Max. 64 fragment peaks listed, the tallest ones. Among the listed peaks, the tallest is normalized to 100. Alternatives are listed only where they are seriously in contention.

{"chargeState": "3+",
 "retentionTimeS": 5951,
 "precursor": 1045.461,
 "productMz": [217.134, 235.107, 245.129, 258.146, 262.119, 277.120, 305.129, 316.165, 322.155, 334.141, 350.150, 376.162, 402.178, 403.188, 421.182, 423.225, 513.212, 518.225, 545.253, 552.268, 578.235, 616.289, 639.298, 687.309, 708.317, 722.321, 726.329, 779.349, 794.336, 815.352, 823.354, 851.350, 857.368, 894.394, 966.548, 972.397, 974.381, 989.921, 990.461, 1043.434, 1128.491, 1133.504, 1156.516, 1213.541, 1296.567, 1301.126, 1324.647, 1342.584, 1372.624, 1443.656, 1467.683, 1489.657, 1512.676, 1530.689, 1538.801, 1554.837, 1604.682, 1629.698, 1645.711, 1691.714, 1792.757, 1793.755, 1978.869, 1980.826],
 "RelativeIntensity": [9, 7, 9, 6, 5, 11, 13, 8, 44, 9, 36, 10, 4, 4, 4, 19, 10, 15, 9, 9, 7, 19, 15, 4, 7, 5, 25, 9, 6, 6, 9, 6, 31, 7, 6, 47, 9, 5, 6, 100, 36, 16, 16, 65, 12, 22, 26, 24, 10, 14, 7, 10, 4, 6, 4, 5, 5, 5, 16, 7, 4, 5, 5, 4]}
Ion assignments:
internal PF-CO: 217.134
internal YA: 235.107
internal PF: 245.129
y2-H2O: 258.146
internal FE: 277.120
internal APF: 316.165
a2: 322.155
internal FEG: 334.141
b2: 350.150
y3: 423.225
b3: 513.212
internal PFASD: 518.225
internal YPFH: 545.253
y4: 552.268
internal PFHYA: 616.289
y5: 639.298
y6-H2O: 708.317
b11 2+: 722.321
y6: 726.329
y14-NH3 2+: 794.336
b13 2+: 823.354
y7: 857.368
b6: 894.394
y8: 972.397
b16 2+: 989.921
y9: 1043.434
b8: 1128.491
y10: 1156.516
y11: 1213.541
y12: 1342.584
b10: 1372.624
b11: 1443.656
y13: 1489.657
b12-H2O: 1512.676
b12: 1530.689
y14: 1604.682
b13: 1645.711
y15: 1691.714
b14: 1792.757
b14 iso1: 1793.755
b16: 1978.869
Best candidate: WYYPFHYAPFASDFEGIADMSSEFEK (high)
Modified residues: none; Chemical formula: C150H192N30O43S; Bond coverage: 18 of 25; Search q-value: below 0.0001; Protein: 5'-3' exoribonuclease 2 (Xrn2, Q9DBR1)

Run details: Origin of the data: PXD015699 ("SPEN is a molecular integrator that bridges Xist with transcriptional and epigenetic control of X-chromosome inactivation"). Sample: Mus musculus. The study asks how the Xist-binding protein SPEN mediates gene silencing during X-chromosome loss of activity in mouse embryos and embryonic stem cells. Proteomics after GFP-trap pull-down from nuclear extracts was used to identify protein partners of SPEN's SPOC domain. Recorded for this sample: material: nuclear extract; extract: GFP-trap immunoprecipitate. Digest: trypsin. The fragmentation method was HCD, and the measurements were made on Q Exactive HF-X.